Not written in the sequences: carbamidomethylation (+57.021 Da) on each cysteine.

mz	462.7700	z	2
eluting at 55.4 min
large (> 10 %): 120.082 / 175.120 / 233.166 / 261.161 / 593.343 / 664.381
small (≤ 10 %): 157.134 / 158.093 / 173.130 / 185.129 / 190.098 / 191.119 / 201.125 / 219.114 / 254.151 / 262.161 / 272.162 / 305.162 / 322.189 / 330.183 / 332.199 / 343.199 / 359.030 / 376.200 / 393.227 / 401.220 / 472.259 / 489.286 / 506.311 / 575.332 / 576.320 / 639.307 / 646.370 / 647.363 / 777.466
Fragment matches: 120.082 = Imm-F, 157.134 = internal LA-CO, 158.093 = y1-NH3, 173.130 = internal SL-CO, 175.120 = y1, 185.129 = internal LA, 191.119 = internal AF-CO, 201.125 = internal SL, 219.114 = internal AF, 233.166 = a2, 254.151 = internal LAS-H2O, 261.161 = b2, 272.162 = internal LAS, 305.162 = y2-NH3, 322.189 = y2, 332.199 = b3, 343.199 = internal ASLA, 376.200 = y3-NH3, 393.227 = y3, 401.220 = b4-H2O, 489.286 = y4-NH3, 506.311 = y4, 575.332 = y5-H2O, 576.320 = y5-NH3, 593.343 = y5, 646.370 = y6-H2O, 664.381 = y6, 777.466 = y7
Match: FLASLAFR, probability 99%
Matched intensity: 96% | Protein: Tyrosine 3-monooxygenase (TH, P07101) | Position in protein: 330-337 | Observed mass: 923.525 Da | Residues the ladder does not order: none

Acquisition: The sample was prepared from Homo sapiens. Fragmentation: HCD.